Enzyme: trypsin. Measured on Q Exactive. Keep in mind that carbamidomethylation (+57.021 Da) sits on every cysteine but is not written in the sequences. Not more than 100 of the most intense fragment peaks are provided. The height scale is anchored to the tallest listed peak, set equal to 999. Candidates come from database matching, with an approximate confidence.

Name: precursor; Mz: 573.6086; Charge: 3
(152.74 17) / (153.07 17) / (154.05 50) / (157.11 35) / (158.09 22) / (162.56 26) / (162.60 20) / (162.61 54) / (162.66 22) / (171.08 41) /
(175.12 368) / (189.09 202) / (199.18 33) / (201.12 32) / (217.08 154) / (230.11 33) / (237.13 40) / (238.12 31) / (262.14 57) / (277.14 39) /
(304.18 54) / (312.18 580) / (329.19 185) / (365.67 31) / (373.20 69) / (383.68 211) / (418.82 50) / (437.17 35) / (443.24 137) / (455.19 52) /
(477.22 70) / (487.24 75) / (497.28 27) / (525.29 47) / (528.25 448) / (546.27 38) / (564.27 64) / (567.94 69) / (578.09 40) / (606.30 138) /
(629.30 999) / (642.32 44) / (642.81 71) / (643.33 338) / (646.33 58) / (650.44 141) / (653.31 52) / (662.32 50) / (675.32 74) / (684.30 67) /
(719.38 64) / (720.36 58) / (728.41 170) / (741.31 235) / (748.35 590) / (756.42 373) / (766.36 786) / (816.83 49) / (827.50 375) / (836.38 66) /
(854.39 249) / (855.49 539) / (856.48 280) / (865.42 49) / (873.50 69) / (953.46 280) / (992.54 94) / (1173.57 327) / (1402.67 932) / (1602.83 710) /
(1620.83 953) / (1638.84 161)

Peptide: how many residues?
Its length is 14 residues.

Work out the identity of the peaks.
y1 = 175.12 | y2 = 312.18 | y4 = 528.25 | y5 = 629.30 | y6 = 766.36 | y6^2 = 383.68 | y7 = 865.42 | b2 = 304.18 | b6 = 741.31 | b7 = 854.39 | b8 = 953.46 | y1-H2O = 157.11 | y1-NH3 = 158.09 | y6-H2O = 748.35 | b3-H3PO4 = 373.20 | b4-H3PO4 = 487.24 | b6-H3PO4 = 643.33 | b7-H3PO4 = 756.42 | b7-H2O = 836.38 | b8-H3PO4 = 855.49 | b9-H3PO4 = 992.54 | prec-NH3^3 = 567.94 | internal TS-H2O = 171.08 | internal TS = 189.09 | internal SE = 217.08 | internal VH = 237.13

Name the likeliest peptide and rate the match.
RFS[Phospho]NVGLVHTSEHR (confident)

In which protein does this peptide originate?
LOW QUALITY PROTEIN: SRC kinase signaling inhibitor 1-like (LOC113075597, A0A6P6N6V6, Carassius auratus), residues 47 to 60; the same sequence is also encoded elsewhere (other genes: 2).

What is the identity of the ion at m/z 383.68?
The identity of the m/z 383.68 peak is y6^2: the last 6 residues (HTSEHR), charge 2+.

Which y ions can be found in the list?
y1, y2, y4, y5, y6 and y7.